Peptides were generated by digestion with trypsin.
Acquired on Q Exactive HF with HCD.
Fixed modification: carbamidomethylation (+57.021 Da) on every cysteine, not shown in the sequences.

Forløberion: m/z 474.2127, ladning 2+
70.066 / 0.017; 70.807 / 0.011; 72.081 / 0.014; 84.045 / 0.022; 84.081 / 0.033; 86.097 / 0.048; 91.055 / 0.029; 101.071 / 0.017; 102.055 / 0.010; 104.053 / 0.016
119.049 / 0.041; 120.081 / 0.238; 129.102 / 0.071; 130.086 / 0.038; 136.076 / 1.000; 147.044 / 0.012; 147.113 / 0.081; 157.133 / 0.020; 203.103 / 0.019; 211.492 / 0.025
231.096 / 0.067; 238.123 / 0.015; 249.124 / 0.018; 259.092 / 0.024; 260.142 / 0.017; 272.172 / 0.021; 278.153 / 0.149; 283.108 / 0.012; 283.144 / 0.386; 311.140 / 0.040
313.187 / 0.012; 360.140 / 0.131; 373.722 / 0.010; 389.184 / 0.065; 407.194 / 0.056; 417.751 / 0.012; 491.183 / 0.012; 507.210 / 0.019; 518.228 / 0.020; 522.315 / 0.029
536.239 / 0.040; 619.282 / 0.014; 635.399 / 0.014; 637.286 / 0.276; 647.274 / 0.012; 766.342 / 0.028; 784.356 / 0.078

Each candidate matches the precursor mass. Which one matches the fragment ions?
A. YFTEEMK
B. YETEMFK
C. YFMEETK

A: YFTEEMK.

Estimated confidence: confident, 99%
Fragment matches:
mz,ion
84.045,imm E-H2O
84.081,imm K-NH3
102.055,imm E
104.053,imm M
120.081,imm F
129.102,y_1-H2O+
130.086,y_1-NH3+
136.076,imm Y
147.113,y_1+
203.103,int TE-CO
231.096,int TE
249.124,int FT
259.092,int EE
260.142,y_2-H2O+
278.153,y_2+
283.144,a_2+
311.140,b_2+
360.140,int TEE
389.184,y_3-H2O+
407.194,y_3+
491.183,int TEEM
507.210,int FTEE
518.228,y_4-H2O+
536.239,y_4+
637.286,y_5+
766.342,y_6-H2O+
784.356,y_6+